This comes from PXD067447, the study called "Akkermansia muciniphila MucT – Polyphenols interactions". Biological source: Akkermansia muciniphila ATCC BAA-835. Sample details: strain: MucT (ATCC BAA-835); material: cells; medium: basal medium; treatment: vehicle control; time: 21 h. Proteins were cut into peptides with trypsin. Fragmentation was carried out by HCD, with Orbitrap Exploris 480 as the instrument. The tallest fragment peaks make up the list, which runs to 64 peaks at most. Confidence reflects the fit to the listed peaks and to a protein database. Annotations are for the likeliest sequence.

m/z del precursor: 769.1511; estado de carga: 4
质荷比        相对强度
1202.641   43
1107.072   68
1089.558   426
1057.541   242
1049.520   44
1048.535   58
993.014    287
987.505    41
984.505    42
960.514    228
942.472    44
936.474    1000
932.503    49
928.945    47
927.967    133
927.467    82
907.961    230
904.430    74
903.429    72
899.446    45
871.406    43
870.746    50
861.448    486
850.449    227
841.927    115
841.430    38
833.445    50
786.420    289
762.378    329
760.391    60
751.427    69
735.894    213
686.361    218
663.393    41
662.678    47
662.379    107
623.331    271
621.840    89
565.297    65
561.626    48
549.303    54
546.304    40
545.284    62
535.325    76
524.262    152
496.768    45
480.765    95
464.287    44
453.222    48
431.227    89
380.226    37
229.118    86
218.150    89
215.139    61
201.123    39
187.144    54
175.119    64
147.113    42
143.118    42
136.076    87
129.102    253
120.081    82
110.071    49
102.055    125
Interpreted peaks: imm E 102.055 | imm H 110.071 | imm F 120.081 | imm Y 136.076 | y1 175.119 | int TV 201.123 | int EV 229.118 | b7++ 431.227 | b8++ 480.765 | y9++ 496.768 | b9++ 545.284 | b4 546.304 | y10++ 565.297 | y11++ 621.840 | y12++ 686.361 | y13++ 735.894 | b6 762.378 | y14++ 786.420 | y15-NH3++ 841.927 | y15++ 850.449 | b7 861.448 | y16-NH3++ 899.446 | y16++ 907.961 | y17-H2O++ 927.467 | y17-NH3++ 927.967 | y17++ 936.474 | b8 960.514 | y18-NH3++ 984.505 | y18++ 993.014 | y19-H2O++ 1048.535 | y19++ 1057.541 | b9 1089.558 | y20++ 1107.072 | b10 1202.641
Candidate peptides:
1. RLFESEVVEIGDQTVEIHGIAREAGYR (confident, 99%)
PTMs: none
Theoretical neutral mass: 3072.5629 Da
Precursor error: +4.0 ppm
Bonds covered: 15 of 26
From protein: Transcription termination/antitermination protein NusA (nusA, B2UQQ4)
Position in protein: 211-237
Protein's organism: Akkermansia muciniphila